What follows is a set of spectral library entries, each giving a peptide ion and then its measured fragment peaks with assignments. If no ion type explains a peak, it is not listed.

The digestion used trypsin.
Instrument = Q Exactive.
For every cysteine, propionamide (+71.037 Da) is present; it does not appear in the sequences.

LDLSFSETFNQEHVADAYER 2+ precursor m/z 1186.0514
```
(538.26 999) = y4
(724.33 830) = y6
(960.45 580) = y8
(823.40 404) = y7
(1331.60 386) = y11
(175.12 364) = y1
(653.29 323) = y5
(1579.72 319) = y13
(1089.50 310) = y9
(1478.67 295) = y12
(229.12 272) = b2
(1795.80 222) = y15
(1072.49 220) = y18^2 isotope
(1217.56 220) = y10
(1177.54 215) = precursor-NH3^2
(411.22 205) = b4-H2O
(467.22 205) = y3
(898.40 168) = y15^2
(120.08 149) = immonium F
(201.12 145) = a2
(342.20 141) = b3
(1708.76 140) = y14
(1071.99 135) = y18^2
(429.24 120) = b4
(304.16 118) = y2
(1015.45 117) = y17^2
(971.94 116) = y16^2
(316.15 115) = internal DLS
(790.36 115) = y13^2
(298.14 107) = internal DLS-H2O
(1548.70 102) = b13
(235.11 95) = internal SF
(463.22 86) = internal DLSF
(1063.48 82) = y18-NH3^2
```
How sure: very strong

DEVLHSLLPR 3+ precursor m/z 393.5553
```
(110.07 999) = immonium H
(585.37 532) = y5
(361.72 410) = y6^2
(217.08 370) = a2
(272.17 294) = y2
(175.12 265) = y1
(352.71 212) = y6-H2O^2
(102.06 167) = immonium E
(245.08 153) = b2
(722.43 143) = y6
```
How sure: very strong

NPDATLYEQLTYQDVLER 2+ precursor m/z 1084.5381
```
(1556.77 999) = y12
(1393.70 671) = y11
(1023.51 669) = y8
(212.10 542) = b2
(481.20 492) = b5-H2O
(1264.65 491) = y10
(1136.60 468) = y9
(516.32 460) = y4
(175.12 451) = y1
(398.17 436) = b4
(499.21 386) = b5
(922.47 373) = y7
(1669.85 350) = y13
(284.12 314) = internal PDA
(594.29 303) = b6-H2O
(482.19 283) = b5-NH3
(195.08 270) = b2-NH3
(1770.91 269) = y14
(309.12 261) = b3-H2O
(381.14 261) = b4-NH3
(417.25 250) = y3
(310.10 235) = b3-NH3
(759.40 204) = y6
(612.30 198) = b6
(631.34 195) = y5
(327.13 195) = b3
(595.28 186) = b6-NH3
(213.09 164) = internal PD
(136.08 160) = immonium Y
```
How sure: strong

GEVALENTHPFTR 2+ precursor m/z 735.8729
```
(520.29 999) = y4
(1001.48 759) = y8
(286.14 750) = b3
(187.07 604) = b2
(872.44 482) = y7
(1114.57 470) = y9
(175.12 409) = y1
(357.18 409) = b4
(1185.61 366) = y10
(657.35 278) = y5
(110.07 263) = immonium H
(120.08 236) = immonium F
(758.39 227) = y6
(157.13 219) = internal AL-CO
(300.16 202) = internal EVA
(185.13 201) = internal AL
(171.11 189) = internal VA
(159.08 183) = a2
(557.79 163) = y9^2
(593.31 157) = y10^2
```
How sure: very strong